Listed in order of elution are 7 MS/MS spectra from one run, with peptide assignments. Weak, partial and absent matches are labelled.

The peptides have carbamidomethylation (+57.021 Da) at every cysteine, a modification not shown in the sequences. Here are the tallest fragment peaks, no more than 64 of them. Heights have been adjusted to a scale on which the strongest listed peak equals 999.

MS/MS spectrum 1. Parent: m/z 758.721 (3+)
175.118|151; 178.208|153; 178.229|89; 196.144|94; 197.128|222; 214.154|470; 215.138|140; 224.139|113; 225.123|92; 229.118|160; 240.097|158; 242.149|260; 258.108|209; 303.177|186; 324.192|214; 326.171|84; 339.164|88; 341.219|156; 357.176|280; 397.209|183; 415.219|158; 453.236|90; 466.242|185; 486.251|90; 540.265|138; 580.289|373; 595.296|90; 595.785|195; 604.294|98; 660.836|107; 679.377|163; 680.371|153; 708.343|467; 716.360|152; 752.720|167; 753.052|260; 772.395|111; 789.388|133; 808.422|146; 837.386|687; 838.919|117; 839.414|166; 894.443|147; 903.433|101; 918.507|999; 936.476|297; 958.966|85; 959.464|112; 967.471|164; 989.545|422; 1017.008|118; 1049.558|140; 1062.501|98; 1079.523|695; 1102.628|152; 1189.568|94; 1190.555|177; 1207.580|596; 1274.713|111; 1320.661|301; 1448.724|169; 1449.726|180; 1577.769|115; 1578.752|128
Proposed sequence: QLVEQVEQIQK(+114.04)EQNYQR
Assignment confidence: secure, 99%
Elemental formula: C96H156N30O34 | Backbone bonds with an ion: 14 of 16 | Protein: Transmembrane emp24 domain-containing protein 9 (TMED9, Q9BVK6)
Fragment annotation: y1 175.118; a2 214.154; b2-H2O 224.139; b2-NH3 225.123; int(VE) 229.118; int(EQ-H2O) 240.097; b2 242.149; int(EQ) 258.108; y2 303.177; b3-NH3 324.192; int(VEQ-H2O) 339.164; b3 341.219; int(VEQ) 357.176; b4-NH3 453.236; y3 466.242; y7++ 540.265; y4 580.289; y8-NH3++ 595.785; y8++ 604.294; y9++ 660.836; b6-H2O 679.377; y5 708.343; precursor-H2O+++ 752.720; precursor-NH3+++ 753.052; y11++ 789.388; b7-H2O 808.422; y6 837.386; y12++ 838.919; y12++ isotope 839.414; y13-NH3++ 894.443; b8-H2O 936.476; y14-NH3++ 958.966; y14-NH3++ isotope 959.464; y14++ 967.471; y15++ 1017.008; b9-H2O 1049.558; y7-NH3 1062.501; y7 1079.523; y8-H2O 1189.568; y8-NH3 1190.555; y8 1207.580; y9 1320.661; y10 1448.724; y10 isotope 1449.726; y11 1577.769

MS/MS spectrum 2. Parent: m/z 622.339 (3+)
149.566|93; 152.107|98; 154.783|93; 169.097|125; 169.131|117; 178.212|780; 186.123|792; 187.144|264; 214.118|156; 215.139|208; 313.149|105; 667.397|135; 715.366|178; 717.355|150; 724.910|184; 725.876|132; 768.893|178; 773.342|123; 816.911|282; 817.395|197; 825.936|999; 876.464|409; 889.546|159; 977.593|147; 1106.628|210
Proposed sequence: LTSDDVKEQIYKLAK(+114.04)
Assignment confidence: uncertain, 60%
Next best: LTSDDVKEQIYK(+114.04)LAK [outside chance, 30%]; something else [outside chance, 10%]
The site of the modification is ambiguous.
Protein: Small ribosomal subunit protein uS15 (RPS13, P62277)
Fragment annotation (first sequence): a2 187.144; b2 215.139; y10++ 667.397; y11++ 724.910; y13++ 825.936; y14++ 876.464; y7 977.593; y8 1106.628

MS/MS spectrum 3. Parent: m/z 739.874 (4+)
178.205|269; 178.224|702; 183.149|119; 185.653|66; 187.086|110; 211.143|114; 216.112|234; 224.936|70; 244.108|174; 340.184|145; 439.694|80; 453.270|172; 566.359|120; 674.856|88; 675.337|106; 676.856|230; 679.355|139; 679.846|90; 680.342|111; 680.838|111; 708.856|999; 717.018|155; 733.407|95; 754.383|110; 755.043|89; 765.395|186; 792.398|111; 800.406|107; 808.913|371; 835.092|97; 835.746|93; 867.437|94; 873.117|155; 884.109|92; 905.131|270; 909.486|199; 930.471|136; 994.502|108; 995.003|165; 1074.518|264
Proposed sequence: GWPLELLCEK(+114.04)SIGTANRPM(+15.99)GAGEALR
Assignment confidence: probable, 90%
Elemental formula: C126H206N38O40S2 | Backbone bonds with an ion: 9 of 25 | Protein: Interleukin enhancer-binding factor 3 (ILF3, Q12906)
Fragment annotation: int(PL-CO) 183.149; int(PL) 211.143; a2 216.112; b2 244.108; int(PLE) 340.184; int(PLEL) 453.270; int(PLELL) 566.359; y14-CH4SO++ 676.856; y13++ 680.342; y13++ isotope 680.838; y14++ 708.856; y20+++ 754.383; y15++ 765.395; y16-NH3++ 800.406; y16++ 808.913; y22+++ 835.092; y24+++ 905.131; y18++ 994.502; y18++ isotope 995.003; y19++ 1074.518

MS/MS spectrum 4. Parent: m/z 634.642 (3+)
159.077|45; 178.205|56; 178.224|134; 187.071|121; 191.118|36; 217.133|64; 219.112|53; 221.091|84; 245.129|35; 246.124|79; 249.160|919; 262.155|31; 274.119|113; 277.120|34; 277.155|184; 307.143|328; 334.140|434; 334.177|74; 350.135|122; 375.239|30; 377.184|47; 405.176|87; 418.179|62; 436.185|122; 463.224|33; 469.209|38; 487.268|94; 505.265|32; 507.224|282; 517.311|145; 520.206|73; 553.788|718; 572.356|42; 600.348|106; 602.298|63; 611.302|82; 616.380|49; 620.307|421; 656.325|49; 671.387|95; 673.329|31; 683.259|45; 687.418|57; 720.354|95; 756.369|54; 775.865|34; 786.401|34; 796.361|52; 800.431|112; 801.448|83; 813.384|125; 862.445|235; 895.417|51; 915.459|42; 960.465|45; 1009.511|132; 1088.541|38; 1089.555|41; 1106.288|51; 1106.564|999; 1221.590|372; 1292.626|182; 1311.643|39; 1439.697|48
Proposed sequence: LYGEFADPFK(+114.04)LAECK
Assignment confidence: secure, 99%
Elemental formula: C87H128N20O26S | Backbone bonds with an ion: 12 of 14 | Protein: Nuclear pore complex protein Nup155 (NUP155, O75694)
Fragment annotation: int(GE-CO) 159.077; int(GE) 187.071; int(FA-CO) 191.118; int(PF-CO) 217.133; int(FA) 219.112; int(YG) 221.091; int(PF) 245.129; a2 249.160; int(EF) 277.120; b2 277.155; y2 307.143; int(GEF) 334.140; b3 334.177; int(YGE) 350.135; int(GEFA) 405.176; y3-H2O 418.179; y3 436.185; b4 463.224; int(PFK(+114.04)) 487.268; y7++ 505.265; y4 507.224; y8++ 553.788; int(PFK(+114.04)L) 600.348; y5-H2O 602.298; y9++ 611.302; y5 620.307; int(PFK(+114.04)LA) 671.387; y11++ 720.354; y12-H2O++ 775.865; b7 796.361; int(PFK(+114.04)LAE) 800.431; y13++ 813.384; y6 862.445; y7 1009.511; y8-H2O 1088.541; y8-NH3 1089.555; y8 1106.564; y9 1221.590; y10 1292.626; y11 1439.697

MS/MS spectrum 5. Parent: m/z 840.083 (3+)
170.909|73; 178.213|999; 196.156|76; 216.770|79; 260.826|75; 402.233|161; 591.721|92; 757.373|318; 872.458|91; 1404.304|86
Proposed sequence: IK(+114.04)NGMTLLMMGSADALPEEPSAK
Assignment confidence: uncertain, 60%
Next best: something else [uncertain, 40%]
Fragment annotation: y4 402.233; y7 757.373; b7 872.458

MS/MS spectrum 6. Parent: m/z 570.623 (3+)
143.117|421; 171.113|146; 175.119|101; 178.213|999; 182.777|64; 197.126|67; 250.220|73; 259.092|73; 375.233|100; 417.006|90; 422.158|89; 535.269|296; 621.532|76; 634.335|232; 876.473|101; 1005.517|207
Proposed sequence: GLEEYLEK(+114.04)VCSIR
Assignment confidence: secure, 99%
Elemental formula: C73H120N20O25S | Backbone bonds with an ion: 7 of 12 | Protein: Sorting nexin-27 (SNX27, Q96L92)
Fragment annotation: a2 143.117; b2 171.113; y1 175.119; int(EE) 259.092; y3 375.233; int(EEY) 422.158; y4 535.269; y5 634.335; y6 876.473; y7 1005.517

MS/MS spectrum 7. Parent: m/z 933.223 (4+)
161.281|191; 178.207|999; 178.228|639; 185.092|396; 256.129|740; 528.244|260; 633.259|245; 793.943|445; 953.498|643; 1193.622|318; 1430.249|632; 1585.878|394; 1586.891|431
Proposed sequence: (+42.01)-AAAANSGSSLPLFDCPTWAGKPPPGLHLDVVK(+114.04)GDK
Assignment confidence: uncertain, 50%
Next best: (+42.01)-AAAANSGSSLPLFDCPTWAGKPPPGLHLDVVKGDK(+114.04) [outside chance, 5%]; something else [uncertain, 45%]
The site of the modification is ambiguous.
Fragment annotation (first sequence): b2 185.092; b3 256.129; b6 528.244; y25+++ 953.498; y21++ 1193.622; y14 1585.878; y14 isotope 1586.891

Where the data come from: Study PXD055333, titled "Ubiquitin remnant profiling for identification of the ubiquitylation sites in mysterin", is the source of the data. Organism: Homo sapiens. The study maps ubiquitylation sites in the ubiquitin ligase mysterin by ubiquitin remnant (K-ε-GG) profiling. HEK293T cells transiently expressed FLAG-tagged wild-type mysterin or its RING finger, RZ finger, ATPase, or combined mutants, or an empty mock control, each in duplicate. The sample: strain: HEK293T; material: cells; genotype: mysterin RING finger and ATPase mutant (H4014N/K2426A/K2775A) overexpression; extract: K-ε-GG ubiquitin remnant peptide enrichment. Cleaved with trypsin. Instrument and fragmentation method: Orbitrap Fusion Lumos, HCD.